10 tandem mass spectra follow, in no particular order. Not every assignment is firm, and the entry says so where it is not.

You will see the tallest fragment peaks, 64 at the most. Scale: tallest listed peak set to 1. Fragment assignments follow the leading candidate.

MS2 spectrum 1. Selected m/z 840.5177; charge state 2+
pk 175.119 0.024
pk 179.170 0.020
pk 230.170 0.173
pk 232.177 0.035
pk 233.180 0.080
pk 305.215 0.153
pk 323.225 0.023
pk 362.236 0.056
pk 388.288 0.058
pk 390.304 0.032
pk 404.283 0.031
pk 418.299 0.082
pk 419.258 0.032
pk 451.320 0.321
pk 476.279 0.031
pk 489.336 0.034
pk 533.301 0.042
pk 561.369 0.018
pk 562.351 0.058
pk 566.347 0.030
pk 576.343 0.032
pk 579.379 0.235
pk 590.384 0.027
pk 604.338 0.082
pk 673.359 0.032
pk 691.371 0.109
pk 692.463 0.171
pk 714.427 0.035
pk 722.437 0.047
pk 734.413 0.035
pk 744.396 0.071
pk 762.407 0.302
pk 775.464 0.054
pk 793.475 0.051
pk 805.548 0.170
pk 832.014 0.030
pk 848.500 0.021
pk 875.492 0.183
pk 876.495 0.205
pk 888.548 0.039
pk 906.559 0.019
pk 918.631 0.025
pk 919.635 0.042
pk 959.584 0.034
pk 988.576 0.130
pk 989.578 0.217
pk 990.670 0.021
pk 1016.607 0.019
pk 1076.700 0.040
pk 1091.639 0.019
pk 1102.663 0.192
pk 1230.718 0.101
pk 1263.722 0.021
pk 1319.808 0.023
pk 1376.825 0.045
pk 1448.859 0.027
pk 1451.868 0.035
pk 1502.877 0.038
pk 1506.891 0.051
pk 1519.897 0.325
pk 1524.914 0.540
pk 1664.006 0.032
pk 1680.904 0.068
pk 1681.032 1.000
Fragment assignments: y1 +K[+304.2071] (451.320); y2 +Q (579.379); y3 +I (692.463); y4 +L (805.548); y5 +I (918.631); y7 +SA (1076.700); b1 +[+304.2071]-G (362.236); b2 +G (419.258); b3 +G (476.279); b4 +G (533.301); b5 +A (604.338); b6 +S (691.371); b7 +A (762.407); b8 +I (875.492); b9 +L (988.576); y2-H2O (561.369); y2-NH3 (562.351); b6-H2O (673.359); b7-H2O (744.396); a5 (576.343); a7 (734.413); parent-NH3++ (832.014); cleaved tag (305.215); b8 13C (876.495)
Interpretation: [+304.2071]-GGGGASAILIQK[+304.2071] (99%)
Protein match: acetyl-CoA C-acetyltransferase (ACAT1, A0A9F2R6Q9)
Location: 403-414
Observed mass: 1679.021 Da

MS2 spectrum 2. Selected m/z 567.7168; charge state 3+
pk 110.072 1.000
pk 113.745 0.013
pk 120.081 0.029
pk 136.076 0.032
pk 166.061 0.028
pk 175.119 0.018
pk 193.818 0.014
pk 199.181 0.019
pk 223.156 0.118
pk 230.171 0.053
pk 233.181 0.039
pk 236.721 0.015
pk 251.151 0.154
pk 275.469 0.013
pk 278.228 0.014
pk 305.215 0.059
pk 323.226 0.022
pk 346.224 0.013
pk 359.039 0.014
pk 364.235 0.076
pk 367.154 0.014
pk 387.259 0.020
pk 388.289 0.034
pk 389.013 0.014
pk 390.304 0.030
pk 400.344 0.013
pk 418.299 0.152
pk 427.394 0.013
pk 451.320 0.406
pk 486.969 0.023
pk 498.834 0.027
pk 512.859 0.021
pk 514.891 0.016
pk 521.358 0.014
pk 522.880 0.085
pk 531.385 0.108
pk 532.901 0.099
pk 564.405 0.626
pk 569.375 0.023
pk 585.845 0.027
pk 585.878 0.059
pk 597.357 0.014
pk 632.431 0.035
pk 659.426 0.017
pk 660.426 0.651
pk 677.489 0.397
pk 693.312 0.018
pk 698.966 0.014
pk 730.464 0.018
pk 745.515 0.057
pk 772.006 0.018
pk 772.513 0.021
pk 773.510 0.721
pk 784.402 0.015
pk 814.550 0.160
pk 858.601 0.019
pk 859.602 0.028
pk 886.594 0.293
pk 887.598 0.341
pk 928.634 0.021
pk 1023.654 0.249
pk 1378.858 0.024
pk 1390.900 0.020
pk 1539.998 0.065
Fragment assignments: y1 +K[+304.2071] (451.320); y2 +I (564.405); y3 +L (677.489); y4 +H (814.550); b1 +[+304.2071]-L (418.299); b2 +L (531.385); b3 +E (660.426); b4 +I (773.510); b5 +L (886.594); b6 +H (1023.654); a1 (390.304); a3 (632.431); a4 (745.515); a5 (858.601); int. LH-CO (223.156); int. LH (251.151); int. ILH (364.235); immonium H (110.072); cleaved tag (305.215); a5 13C (859.602); b5 13C (887.598)
Interpretation: [+304.2071]-LLEILHLIK[+304.2071] picked at isotope +1 (99%)
Protein match: ERO1-like protein alpha (ERO1A, A0A9F5IQS4)
Location: 348-356
Observed mass: 1700.129 Da (M+1 peak)

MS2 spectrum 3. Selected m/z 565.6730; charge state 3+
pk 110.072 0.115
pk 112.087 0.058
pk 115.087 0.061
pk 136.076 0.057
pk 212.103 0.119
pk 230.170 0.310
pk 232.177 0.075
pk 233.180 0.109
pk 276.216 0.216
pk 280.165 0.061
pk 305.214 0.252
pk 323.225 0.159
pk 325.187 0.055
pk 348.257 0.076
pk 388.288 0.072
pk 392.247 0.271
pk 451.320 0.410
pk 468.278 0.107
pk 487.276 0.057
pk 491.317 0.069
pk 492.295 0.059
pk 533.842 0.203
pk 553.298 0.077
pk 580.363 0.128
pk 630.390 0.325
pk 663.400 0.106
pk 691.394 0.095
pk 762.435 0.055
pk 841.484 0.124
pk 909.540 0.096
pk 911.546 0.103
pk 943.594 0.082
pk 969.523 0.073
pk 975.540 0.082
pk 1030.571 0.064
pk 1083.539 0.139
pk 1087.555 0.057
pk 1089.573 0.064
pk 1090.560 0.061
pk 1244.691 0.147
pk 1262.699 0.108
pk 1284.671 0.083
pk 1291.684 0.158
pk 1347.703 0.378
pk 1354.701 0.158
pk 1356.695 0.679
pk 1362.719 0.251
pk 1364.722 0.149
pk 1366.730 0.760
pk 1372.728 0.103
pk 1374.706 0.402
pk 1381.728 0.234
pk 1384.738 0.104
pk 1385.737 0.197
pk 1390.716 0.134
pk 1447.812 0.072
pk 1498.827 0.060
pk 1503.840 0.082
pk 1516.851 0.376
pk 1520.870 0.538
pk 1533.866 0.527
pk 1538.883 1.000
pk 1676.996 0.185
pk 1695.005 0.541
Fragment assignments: y1 +K[+304.2071] (451.320); y2 +E (580.363); y5++ +NLQ (468.278); b1 +[+304.2071]-S (392.247); b2 +V (491.317); b8 (1244.691); y3-NH3 (691.394); b3-NH3 (630.390); parent (1695.005); immonium R-NH3 (112.087); cleaved tag (305.214)
Interpretation: [+304.2071]-SVRP[+15.9949]NLQEK[+304.2071] (35%)
Observed mass: 1693.997 Da

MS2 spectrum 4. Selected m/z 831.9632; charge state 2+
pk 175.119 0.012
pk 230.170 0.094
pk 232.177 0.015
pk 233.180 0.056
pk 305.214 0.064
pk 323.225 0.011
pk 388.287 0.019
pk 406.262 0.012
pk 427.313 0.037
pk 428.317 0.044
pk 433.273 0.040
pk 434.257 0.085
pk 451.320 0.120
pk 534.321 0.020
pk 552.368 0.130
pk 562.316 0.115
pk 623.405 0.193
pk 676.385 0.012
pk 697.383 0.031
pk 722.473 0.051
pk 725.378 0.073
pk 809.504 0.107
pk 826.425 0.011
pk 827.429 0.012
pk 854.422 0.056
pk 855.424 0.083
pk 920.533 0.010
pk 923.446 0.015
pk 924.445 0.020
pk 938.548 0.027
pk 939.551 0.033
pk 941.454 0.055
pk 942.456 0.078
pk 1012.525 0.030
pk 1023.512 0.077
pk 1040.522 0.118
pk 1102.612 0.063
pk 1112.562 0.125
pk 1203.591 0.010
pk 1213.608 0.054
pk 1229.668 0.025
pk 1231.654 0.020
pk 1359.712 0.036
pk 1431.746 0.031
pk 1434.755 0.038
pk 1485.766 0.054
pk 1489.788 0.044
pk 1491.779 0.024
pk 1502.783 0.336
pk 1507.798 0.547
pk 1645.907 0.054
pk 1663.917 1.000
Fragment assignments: y1 +K[+304.2071] (451.320); y2 +T (552.368); y3 +A (623.405); y4 +V (722.473); y5 +S (809.504); y6 +E (938.548); y8 +QY (1229.668); b1 +[+304.2071]-Q[+0.9840] (434.257); b2 +Q (562.316); b3 +Y (725.378); b4 +E (854.422); b5 +S (941.454); b6 +V (1040.522); y6-H2O (920.533); b5-H2O (923.446); a1 (406.262); a2 (534.321); a3 (697.383); a4 (826.425); a6 (1012.525); cleaved tag (305.214)
Interpretation: [+304.2071]-Q[+0.9840]QYESVATK[+304.2071] (95%); alternatively [+304.2071]-QQ[+0.9840]YESVATK[+304.2071] (5%)
Same sequence; the site is what is uncertain.
Protein match: Vimentin (VIM, A0A9F2NGZ5)
Location: 265-273
Observed mass: 1661.912 Da

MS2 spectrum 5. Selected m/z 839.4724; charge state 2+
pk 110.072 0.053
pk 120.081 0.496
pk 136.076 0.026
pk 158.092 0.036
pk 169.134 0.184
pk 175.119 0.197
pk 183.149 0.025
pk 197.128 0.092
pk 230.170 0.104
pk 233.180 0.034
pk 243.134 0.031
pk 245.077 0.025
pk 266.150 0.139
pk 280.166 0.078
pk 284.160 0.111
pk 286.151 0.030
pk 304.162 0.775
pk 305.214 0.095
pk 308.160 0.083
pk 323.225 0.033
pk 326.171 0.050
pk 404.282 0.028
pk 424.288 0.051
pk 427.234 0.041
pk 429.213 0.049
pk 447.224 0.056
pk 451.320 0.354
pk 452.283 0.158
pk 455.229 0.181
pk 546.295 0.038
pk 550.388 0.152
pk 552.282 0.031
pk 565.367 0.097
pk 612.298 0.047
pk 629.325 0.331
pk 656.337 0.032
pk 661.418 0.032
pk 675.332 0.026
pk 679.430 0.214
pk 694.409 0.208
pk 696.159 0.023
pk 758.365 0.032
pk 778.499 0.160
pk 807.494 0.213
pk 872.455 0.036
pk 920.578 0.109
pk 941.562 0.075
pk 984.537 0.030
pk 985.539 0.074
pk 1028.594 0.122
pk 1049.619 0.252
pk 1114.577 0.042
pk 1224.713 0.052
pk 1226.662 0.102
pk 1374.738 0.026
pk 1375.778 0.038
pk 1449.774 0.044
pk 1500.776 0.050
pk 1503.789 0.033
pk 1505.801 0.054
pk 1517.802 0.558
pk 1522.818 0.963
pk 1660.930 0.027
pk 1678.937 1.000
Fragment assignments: y1 +R (175.119); y2 +E (304.162); y5 +PLN[+0.9840] (629.325); y6 +E (758.365); y8 +LL (984.537); y10 +LE (1226.662); b1 +[+304.2071]-F (452.283); b2 +L (565.367); b3 +E (694.409); b4 +L (807.494); b5 +L (920.578); b6 +E (1049.619); y1-NH3 (158.092); y2-H2O (286.151); y5-NH3 (612.298); a1 (424.288); int. PLN[+0.9840] (326.171); immonium F (120.081); cleaved tag (305.214)
Interpretation: [+304.2071]-FLELLEPLN[+0.9840]ER (99%)
Protein match: Spectrin beta chain (LOC103066834, A0A9F2N7W4)
Location: 1467-1477
Observed mass: 1676.930 Da

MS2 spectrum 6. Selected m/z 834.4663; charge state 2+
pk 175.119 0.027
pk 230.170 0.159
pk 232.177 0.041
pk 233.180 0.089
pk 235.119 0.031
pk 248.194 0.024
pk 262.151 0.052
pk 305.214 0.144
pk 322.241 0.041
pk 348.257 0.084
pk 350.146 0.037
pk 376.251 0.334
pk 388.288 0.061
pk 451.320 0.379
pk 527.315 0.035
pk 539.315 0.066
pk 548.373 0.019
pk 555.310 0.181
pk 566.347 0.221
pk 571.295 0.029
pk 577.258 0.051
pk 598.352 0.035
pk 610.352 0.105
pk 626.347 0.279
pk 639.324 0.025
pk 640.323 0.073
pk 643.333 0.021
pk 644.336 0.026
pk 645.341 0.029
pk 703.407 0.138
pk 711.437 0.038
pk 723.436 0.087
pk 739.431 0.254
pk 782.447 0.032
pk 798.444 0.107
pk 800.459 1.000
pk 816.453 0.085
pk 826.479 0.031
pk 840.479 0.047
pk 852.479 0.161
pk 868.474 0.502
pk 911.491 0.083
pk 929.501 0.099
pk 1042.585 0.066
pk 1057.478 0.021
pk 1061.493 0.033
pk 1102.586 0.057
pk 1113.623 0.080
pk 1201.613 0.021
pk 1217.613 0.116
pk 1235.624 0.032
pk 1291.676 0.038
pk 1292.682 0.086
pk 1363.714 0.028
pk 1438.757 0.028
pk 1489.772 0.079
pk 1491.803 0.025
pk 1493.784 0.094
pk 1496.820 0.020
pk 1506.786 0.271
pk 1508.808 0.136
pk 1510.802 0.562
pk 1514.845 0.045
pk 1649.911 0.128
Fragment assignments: none
Interpretation: no confident match
Observed mass: 1666.918 Da

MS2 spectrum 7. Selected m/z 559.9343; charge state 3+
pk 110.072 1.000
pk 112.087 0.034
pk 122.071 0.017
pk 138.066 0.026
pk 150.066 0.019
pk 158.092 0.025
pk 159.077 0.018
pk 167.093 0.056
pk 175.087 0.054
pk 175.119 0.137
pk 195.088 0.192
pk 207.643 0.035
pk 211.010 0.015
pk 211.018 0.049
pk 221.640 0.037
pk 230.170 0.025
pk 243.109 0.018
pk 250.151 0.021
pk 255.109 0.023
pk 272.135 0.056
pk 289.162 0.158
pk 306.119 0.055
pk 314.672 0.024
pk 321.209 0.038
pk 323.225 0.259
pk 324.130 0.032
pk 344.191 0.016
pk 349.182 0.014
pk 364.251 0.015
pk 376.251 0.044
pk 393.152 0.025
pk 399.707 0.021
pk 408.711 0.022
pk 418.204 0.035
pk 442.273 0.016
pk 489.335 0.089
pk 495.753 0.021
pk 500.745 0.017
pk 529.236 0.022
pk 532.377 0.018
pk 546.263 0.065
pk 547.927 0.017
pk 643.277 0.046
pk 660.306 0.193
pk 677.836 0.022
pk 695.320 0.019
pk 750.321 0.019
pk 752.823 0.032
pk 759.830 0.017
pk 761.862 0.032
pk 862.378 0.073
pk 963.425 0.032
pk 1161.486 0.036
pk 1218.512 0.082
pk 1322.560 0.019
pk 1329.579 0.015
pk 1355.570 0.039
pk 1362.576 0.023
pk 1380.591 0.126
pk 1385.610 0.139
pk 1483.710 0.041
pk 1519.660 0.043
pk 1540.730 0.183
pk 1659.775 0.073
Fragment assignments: y1 +R (175.119); y2 +N (289.162); y3 +E (418.204); y4 +Q (546.263); y5 +N (660.306); y6 +W[+15.9949] (862.378); y7 +T (963.425); b1 +[+304.2071]-H (442.273); b1++ (221.640); b2++ +G (250.151); b3++ +E (314.672); b5++ +ST (408.711); b9++ (695.320); y1-NH3 (158.092); y2-NH3 (272.135); y4-NH3 (529.236); y5-NH3 (643.277); y9-H2O (1161.486); y10-H2O (1218.512); b4-H2O++ (349.182); b5-H2O++ (399.707); b6-H2O++ (500.745); int. NQ (243.109); immonium H (110.072); immonium R-NH3 (112.087)
Interpretation: [+304.2071]-HGESTW[+15.9949]NQENR (90%)
Protein match: Phosphoglycerate mutase (PGAM2, A0A9F2MVB1)
Location: 11-21
Observed mass: 1676.781 Da

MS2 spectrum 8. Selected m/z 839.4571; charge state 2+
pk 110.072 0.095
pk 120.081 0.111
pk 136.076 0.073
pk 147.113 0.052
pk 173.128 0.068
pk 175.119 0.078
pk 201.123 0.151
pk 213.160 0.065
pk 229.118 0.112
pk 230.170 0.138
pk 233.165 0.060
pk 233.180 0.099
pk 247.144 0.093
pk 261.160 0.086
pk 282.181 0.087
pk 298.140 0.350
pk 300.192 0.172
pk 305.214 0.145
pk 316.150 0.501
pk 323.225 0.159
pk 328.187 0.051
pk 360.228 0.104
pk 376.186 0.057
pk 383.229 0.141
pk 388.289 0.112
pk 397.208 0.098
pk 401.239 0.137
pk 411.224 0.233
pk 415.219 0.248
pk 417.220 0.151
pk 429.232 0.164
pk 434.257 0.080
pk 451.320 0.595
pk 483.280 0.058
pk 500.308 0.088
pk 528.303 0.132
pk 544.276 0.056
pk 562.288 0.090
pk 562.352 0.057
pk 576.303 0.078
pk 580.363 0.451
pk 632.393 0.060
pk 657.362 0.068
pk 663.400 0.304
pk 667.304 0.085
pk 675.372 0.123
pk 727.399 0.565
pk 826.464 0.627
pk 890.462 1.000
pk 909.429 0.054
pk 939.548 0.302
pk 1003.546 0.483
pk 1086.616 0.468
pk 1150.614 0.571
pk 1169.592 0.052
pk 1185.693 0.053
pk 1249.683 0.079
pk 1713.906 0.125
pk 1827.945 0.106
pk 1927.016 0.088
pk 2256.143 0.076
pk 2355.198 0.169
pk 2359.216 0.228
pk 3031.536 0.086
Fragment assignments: y1 +K[+304.2071] (451.320); y2 +E (580.363); y3 +M[+15.9949] (727.399); y4 +Y (890.462); y5 +L (1003.546); y6 +F (1150.614); y7 +V (1249.683); b2 +LD (229.118); b3 +S (316.150); b4 +L (429.232); b5 +V (528.303); b6 +F (675.372); y2-H2O (562.352); y3-CH4SO (663.400); y4-CH4SO (826.464); y5-CH4SO (939.548); y6-CH4SO (1086.616); b3-H2O (298.140); b4-H2O (411.224); b6-H2O (657.362); a2 (201.123); a4 (401.239); a5 (500.308); int. LV (213.160); int. FL-CO (233.165); int. VF (247.144); int. FL (261.160); int. SLV-H2O (282.181); int. SLV (300.192); int. LVF (360.228); int. DSLV (415.219); immonium F (120.081); immonium Y (136.076); cleaved tag (305.214)
Interpretation: LDSLVFLYM[+15.9949]EK[+304.2071] (99%)
Protein match: Prolargin isoform X1 (PRELP, A0A9F5ITW7)
Location: 174-184
Observed mass: 1676.900 Da

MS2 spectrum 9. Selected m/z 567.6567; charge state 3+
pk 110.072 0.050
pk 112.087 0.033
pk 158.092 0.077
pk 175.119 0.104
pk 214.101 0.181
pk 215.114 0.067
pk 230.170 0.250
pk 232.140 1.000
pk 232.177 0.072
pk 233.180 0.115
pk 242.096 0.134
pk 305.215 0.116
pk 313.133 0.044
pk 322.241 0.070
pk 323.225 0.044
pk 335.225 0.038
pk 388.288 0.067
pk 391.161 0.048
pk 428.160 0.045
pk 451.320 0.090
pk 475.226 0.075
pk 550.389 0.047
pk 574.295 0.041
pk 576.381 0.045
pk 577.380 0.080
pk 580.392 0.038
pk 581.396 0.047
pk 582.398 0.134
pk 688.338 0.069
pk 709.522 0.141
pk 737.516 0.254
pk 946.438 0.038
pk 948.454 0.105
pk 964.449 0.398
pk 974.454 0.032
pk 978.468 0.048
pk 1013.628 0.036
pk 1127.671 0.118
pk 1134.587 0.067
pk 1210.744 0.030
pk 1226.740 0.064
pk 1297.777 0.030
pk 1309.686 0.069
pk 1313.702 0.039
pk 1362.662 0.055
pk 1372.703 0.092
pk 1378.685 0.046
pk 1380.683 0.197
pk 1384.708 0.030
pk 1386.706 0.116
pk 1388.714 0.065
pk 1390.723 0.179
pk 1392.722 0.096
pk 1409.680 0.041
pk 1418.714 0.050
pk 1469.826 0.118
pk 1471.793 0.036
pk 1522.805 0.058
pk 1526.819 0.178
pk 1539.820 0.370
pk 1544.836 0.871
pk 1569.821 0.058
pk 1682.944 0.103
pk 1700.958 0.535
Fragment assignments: y1 +R (175.119); y2 +G (232.140); y5 +AGD (475.226); y6 +V (574.295); y7 +N (688.338); y9 +P[+15.9949]Y (964.449); b1 +[+304.2071]-K[+304.2071] (737.516); b3 +P[+15.9949]Y (1013.628); b4 +N (1127.671); b5 +V (1226.740); b6 +A (1297.777); b8 +GD (1469.826); y1-NH3 (158.092); y2-NH3 (215.114); y9-H2O (946.438); a1 (709.522); parent (1700.958); int. P[+15.9949]YN (391.161); immonium R-NH3 (112.087); cleaved tag (305.215)
Interpretation: [+304.2071]-K[+304.2071]P[+15.9949]YNVAGDGR (75%)
Observed mass: 1699.948 Da

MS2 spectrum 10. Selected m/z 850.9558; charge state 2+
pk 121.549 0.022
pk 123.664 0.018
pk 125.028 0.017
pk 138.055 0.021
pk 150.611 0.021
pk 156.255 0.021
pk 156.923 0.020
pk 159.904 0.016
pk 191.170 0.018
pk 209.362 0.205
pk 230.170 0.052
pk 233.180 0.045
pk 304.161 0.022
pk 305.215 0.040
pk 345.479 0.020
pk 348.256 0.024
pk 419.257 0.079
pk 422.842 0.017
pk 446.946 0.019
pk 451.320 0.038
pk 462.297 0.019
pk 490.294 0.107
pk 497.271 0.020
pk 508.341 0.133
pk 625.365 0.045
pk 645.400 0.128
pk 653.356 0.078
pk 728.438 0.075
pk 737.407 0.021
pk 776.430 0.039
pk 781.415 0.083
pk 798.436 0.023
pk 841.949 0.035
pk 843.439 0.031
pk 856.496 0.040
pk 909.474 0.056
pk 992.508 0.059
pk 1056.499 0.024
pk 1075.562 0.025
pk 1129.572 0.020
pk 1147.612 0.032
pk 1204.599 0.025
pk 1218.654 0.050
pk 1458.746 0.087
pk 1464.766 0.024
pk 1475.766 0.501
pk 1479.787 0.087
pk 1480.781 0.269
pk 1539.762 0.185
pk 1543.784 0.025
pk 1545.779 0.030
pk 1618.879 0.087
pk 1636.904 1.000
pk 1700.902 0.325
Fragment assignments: y1 +K[+304.2071] (451.320); y2 +G (508.341); y3 +H (645.400); b1 +[+304.2071]-N (419.257); b2 +A (490.294); b3 +Y (653.356); b4 +Q (781.415); b5 +Q (909.474); y4-CH4SO (728.438); y5-CH4SO (856.496); y7-CH4SO (1147.612); y8-CH4SO (1218.654); b6-CH4SO (992.508); b7-CH4SO (1129.572); a2 (462.297); a3 (625.365); parent-H2O++ (841.949); parent (1700.902); cleaved tag (305.215)
Interpretation: [+304.2071]-NAYQQM[+15.9949]HGK[+304.2071] (99%)
Protein match: Annexin (ANXA1, A0A9F2Q3T3)
Location: 77-85
Observed mass: 1699.897 Da

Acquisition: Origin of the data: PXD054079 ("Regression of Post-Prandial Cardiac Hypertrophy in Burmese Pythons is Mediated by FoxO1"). Source species: Python bivittatus. Proteins were subjected to digestion with trypsin. Mass spectrometer: Q Exactive HF-X. The software merged each recognised isotope cluster into one peak at charge 1.